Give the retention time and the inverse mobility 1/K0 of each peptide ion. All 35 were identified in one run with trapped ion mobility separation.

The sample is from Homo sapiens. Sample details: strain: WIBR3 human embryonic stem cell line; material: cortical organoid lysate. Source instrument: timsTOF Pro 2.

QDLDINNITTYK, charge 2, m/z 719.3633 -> 1/K0 0.950, RT 48.3 min
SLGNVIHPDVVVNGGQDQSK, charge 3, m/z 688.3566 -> 1/K0 0.822, RT 42.7 min
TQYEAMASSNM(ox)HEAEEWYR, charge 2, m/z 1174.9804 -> 1/K0 1.212, RT 40.1 min
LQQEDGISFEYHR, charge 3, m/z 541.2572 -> 1/K0 0.810, RT 34.9 min
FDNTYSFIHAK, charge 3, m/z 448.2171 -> 1/K0 0.735, RT 36.8 min
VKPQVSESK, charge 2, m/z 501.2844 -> 1/K0 0.808, RT 3.9 min
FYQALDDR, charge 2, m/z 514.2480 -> 1/K0 0.824, RT 26.2 min
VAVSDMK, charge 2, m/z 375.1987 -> 1/K0 0.693, RT 10.8 min
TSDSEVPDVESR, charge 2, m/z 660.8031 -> 1/K0 0.898, RT 22.0 min
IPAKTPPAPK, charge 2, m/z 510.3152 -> 1/K0 0.899, RT 9.3 min
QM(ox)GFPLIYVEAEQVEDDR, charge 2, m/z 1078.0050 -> 1/K0 1.149, RT 71.4 min
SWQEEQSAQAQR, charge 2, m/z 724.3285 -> 1/K0 0.934, RT 13.2 min
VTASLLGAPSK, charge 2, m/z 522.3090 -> 1/K0 0.833, RT 30.9 min
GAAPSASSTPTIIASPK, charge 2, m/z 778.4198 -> 1/K0 0.998, RT 35.5 min
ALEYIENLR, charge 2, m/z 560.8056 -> 1/K0 0.875, RT 46.6 min
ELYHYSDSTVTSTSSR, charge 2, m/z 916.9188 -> 1/K0 1.057, RT 25.5 min
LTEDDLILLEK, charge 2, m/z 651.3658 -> 1/K0 0.911, RT 59.8 min
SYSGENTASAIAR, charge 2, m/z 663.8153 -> 1/K0 0.905, RT 18.9 min
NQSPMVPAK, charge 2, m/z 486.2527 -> 1/K0 0.773, RT 11.5 min
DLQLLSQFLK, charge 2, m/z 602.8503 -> 1/K0 0.887, RT 82.1 min
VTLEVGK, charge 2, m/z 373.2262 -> 1/K0 0.727, RT 19.0 min
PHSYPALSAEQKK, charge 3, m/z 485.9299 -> 1/K0 0.790, RT 10.2 min
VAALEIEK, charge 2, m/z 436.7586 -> 1/K0 0.775, RT 25.8 min
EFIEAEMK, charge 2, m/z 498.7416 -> 1/K0 0.810, RT 33.5 min
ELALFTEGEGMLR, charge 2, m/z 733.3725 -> 1/K0 0.969, RT 68.2 min
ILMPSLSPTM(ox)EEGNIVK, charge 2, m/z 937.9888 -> 1/K0 1.080, RT 59.9 min
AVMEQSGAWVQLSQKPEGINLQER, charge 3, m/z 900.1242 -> 1/K0 1.034, RT 57.1 min
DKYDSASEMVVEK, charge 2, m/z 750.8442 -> 1/K0 0.956, RT 26.0 min
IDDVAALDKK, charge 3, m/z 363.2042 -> 1/K0 0.690, RT 18.3 min
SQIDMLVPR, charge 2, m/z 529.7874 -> 1/K0 0.859, RT 45.8 min
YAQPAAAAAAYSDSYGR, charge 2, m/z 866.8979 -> 1/K0 1.013, RT 37.9 min
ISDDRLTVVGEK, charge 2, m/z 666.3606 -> 1/K0 0.931, RT 25.1 min
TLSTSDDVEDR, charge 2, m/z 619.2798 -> 1/K0 0.890, RT 15.2 min
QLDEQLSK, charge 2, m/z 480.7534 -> 1/K0 0.784, RT 13.8 min
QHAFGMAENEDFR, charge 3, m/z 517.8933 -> 1/K0 0.765, RT 32.0 min